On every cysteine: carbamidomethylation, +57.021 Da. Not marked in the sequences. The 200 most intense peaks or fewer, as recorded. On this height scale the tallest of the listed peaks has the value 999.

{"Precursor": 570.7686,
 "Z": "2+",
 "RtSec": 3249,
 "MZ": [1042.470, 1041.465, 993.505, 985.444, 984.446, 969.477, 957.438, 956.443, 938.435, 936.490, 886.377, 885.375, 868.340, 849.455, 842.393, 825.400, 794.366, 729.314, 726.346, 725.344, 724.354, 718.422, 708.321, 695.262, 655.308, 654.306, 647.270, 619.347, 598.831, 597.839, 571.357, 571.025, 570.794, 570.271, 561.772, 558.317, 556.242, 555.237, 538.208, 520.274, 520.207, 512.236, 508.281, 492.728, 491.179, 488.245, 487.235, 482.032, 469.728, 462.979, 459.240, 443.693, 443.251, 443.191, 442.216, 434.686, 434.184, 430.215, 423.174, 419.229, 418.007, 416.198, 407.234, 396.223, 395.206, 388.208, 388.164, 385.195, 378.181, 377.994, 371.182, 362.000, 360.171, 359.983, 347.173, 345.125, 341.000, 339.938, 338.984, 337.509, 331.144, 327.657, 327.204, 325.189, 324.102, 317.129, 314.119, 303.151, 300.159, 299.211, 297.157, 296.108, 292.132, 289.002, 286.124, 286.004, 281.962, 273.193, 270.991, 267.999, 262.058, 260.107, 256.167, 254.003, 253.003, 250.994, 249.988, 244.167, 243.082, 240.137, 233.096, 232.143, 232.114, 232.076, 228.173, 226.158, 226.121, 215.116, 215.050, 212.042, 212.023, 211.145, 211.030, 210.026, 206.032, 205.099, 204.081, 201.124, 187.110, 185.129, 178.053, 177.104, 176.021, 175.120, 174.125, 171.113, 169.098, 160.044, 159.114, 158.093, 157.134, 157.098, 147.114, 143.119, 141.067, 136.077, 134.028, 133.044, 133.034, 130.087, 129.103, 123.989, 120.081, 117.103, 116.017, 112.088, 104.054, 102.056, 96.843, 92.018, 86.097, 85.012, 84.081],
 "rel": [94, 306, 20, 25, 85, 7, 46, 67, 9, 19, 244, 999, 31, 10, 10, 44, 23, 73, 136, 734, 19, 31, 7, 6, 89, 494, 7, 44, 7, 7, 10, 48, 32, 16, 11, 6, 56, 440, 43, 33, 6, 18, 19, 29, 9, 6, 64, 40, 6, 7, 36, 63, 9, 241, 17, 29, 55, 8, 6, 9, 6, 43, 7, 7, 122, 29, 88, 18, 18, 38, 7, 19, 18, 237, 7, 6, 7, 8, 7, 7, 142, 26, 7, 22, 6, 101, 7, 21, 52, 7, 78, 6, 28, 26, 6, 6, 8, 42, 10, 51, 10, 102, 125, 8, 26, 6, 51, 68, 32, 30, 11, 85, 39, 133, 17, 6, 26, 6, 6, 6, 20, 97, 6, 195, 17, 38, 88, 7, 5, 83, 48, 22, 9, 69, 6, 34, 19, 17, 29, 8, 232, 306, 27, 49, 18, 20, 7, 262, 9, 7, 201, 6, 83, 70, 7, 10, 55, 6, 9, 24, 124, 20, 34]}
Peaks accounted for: 112.09 immonium R-17, 129.10 a2, 133.04 immonium C(cam), 136.08 immonium Y, 143.12 AV-28 internal, 157.10 b2, 158.09 y1-17, 171.11 AV internal, 175.12 y1, 204.08 CA-28 internal, 215.12 y2-17, 228.17 a3, 232.08 CA internal, 232.11 VC-28 internal, 232.14 y2, 256.17 b3, 260.11 VC internal, 296.11 CY-28 internal, 317.13 GVC internal, 324.10 CY internal, 327.66 y5^2+, 331.14 VCA internal, 378.18 y3-17, 395.21 y3, 416.20 b4, 430.22 VCAV internal, 443.19 y7^2+, 443.69 y7^2+ 13C, 459.24 a5, 487.24 b5, 491.18 CAVC internal, 492.73 y8^2+, 538.21 y4-17, 555.24 y4, 556.24 y4 13C, 654.31 y5, 655.31 y5 13C, 708.32 y6-17, 725.34 y6, 726.35 y6 13C, 885.38 y7, 886.38 y7 13C, 984.45 y8, 985.44 y8 13C, 1041.47 y9, 1042.47 y9 13C
Top candidate: VGVCAVCYGR
Reliability: 0.99
Modified residues: only the fixed ones | Formula: C47H77N15O14S2 | Monoisotopic mass: 1139.5216 Da | Backbone bonds with an ion: 9 of 9 | Residues whose order the peaks leave open: none
Likely interfering peptide: FGSMVVTTGNK (2+, m/z 570.79): 147.11 y1, 205.10 b2, 292.13 b3, 419.23 y4, 423.17 b4, 520.27 y5, 619.35 y6, 849.46 y8, 936.49 y9, 993.51 y10

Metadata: Digestion was done with trypsin. These spectra were measured on Q Exactive.